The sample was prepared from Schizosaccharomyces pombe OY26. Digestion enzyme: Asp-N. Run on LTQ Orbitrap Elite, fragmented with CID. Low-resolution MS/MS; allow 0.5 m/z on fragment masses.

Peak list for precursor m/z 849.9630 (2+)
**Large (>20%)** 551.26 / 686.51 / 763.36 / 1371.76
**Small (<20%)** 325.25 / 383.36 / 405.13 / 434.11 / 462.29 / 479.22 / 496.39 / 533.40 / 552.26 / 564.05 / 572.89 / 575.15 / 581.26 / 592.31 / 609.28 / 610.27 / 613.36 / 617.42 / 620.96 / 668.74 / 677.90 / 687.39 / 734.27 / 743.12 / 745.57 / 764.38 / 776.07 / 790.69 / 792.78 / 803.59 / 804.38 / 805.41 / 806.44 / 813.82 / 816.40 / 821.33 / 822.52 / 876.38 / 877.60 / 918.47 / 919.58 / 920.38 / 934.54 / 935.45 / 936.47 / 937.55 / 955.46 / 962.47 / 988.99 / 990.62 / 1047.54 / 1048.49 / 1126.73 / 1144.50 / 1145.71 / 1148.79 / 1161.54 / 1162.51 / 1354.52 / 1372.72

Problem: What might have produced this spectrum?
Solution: DVIPINGNIPDPAHVK (99%)

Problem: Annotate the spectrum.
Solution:
551.26: y5
763.36: y7
876.38: y8
990.62: y9
1047.54: y10
1161.54: y11
581.26: y11(2+)
1371.76: y13
686.51: y13(2+)
743.12: y14(2+)
936.47: b9
1144.50: y11-NH3
918.47: b9-H2O
919.58: b9-NH3
552.26: y5+i
764.38: y7+i
920.38: b9-NH3+i
937.55: b9+i
1048.49: y10+i
1162.51: y11+i
1372.72: y13+i

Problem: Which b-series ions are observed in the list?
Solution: b9.

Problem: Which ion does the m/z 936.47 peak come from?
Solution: The peak at m/z 936.47 is the ion b9, which here means the first 9 residues (DVIPINGNI), charge 1+.